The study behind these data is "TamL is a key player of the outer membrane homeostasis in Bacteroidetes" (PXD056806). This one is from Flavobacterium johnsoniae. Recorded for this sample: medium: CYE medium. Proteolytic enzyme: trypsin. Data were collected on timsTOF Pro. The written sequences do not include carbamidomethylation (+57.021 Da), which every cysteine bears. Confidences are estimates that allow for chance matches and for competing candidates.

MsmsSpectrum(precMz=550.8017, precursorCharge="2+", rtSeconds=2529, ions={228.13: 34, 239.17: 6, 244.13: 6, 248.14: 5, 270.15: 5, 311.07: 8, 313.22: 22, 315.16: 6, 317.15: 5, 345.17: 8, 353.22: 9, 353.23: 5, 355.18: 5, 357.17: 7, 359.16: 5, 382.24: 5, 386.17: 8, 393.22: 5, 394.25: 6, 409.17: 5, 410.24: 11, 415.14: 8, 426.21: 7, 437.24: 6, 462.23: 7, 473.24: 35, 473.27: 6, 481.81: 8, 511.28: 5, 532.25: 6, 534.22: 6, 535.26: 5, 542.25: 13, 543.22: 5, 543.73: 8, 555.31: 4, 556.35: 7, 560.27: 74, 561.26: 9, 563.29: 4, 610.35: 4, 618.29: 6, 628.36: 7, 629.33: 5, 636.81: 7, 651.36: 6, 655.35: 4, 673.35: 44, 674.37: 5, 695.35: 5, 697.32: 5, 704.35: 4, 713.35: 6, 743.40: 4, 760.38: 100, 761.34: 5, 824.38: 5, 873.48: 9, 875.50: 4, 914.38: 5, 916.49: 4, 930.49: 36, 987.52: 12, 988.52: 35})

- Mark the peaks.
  {"473.24": "y4", "560.27": "y5 +S", "673.35": "y6 +I", "760.38": "y7 +S", "873.48": "y8 +L", "437.24": "y8 2+", "930.49": "y9 +G", "987.52": "y10 +G", "628.36": "b7", "244.13": "y2-NH3", "359.16": "y3-NH3", "542.25": "y5-H2O", "655.35": "y6-H2O", "410.24": "b5-H2O", "610.35": "b7-H2O"}

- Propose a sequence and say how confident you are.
  LGGLSISPDNK
Reliability: firm